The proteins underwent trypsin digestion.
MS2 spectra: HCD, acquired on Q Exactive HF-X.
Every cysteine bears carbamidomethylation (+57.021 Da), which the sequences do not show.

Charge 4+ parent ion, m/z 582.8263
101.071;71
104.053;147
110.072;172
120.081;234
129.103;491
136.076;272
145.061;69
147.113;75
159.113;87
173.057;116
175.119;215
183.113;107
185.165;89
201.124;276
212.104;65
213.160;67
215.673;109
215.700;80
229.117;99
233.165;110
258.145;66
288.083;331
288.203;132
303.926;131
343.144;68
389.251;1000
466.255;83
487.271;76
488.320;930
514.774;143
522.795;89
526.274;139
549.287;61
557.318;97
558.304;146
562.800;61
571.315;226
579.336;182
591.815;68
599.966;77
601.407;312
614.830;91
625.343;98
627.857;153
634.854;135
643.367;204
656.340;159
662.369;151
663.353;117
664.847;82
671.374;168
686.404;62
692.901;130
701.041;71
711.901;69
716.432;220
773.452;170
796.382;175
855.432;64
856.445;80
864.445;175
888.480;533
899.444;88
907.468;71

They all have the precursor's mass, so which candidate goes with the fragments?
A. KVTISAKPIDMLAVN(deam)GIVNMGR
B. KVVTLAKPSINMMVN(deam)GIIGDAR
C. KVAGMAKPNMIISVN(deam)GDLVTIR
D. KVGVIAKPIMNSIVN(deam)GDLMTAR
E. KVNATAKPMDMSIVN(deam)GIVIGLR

Best fit: C
Matched b and y ions by option: 2 for A, 2 for B, 17 for C, 2 for D and 3 for E.

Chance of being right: 0.99
Identified fragments: 175.119 y1, 288.203 y2, 389.251 y3, 488.320 y4, 601.407 y5, 716.432 y6, 773.452 y7, 888.480 y8, 701.041 y20(3+), 487.271 b5, 558.304 b6, 686.404 b7, 514.774 b10(2+), 571.315 b11(2+), 627.857 b12(2+), 671.374 b13(2+), 864.445 b17(2+), 562.800 b11-17(2+), 662.369 b13-18(2+), 711.901 b14-18(2+), 855.432 b17-18(2+), 145.061 internal N(deam)G-28, 173.057 internal N(deam)G, 183.113 internal IS-18, 185.165 internal LV-28, 201.124 internal IS, 212.104 internal PN, 213.160 internal LV, 229.117 internal DL, 288.083 internal N(deam)GD, 343.144 internal PNM, 656.340 internal PNMIIS, 104.053 immonium M